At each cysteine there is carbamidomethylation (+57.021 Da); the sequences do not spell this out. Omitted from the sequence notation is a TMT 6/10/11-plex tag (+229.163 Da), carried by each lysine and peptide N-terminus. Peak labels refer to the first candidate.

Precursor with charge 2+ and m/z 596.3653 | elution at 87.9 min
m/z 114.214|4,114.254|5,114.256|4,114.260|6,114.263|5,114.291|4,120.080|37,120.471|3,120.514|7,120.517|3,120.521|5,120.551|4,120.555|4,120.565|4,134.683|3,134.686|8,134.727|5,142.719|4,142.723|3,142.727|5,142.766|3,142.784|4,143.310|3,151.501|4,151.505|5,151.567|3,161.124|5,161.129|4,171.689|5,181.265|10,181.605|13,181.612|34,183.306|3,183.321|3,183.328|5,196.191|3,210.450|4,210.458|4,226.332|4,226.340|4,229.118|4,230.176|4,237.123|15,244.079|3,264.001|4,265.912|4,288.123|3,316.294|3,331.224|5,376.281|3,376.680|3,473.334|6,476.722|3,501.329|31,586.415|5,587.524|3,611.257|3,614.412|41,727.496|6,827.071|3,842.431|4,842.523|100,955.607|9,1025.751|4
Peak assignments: 237.123 y2+, 331.224 b1+, 501.329 b3+, 614.412 b4+, 727.496 b5+, 842.523 b6+, 955.607 b7+, 473.334 a3+, 586.415 a4+, 229.118 int. LD, 120.080 imm(F)
Proposed peptides:
1. TGLILDIFA (almost certain)
Monoisotopic mass: 1190.7114 Da
Matched intensity: 50%
Cleavages seen: 6 of 8
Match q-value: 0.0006
Protein match: GTPase HflX (hflX, P25519)
Termini: one end was not made by the enzyme
Order not shown by the fragments: G2-L3, F8-A9

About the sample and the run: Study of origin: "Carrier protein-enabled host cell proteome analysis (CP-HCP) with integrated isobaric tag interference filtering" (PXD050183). Sample species: Escherichia coli. Sample conditions: strain: DH5-alpha; material: cell lysate digest; medium: LB broth. Protease used: trypsin. Instrument = Orbitrap Fusion; fragmentation = HCD.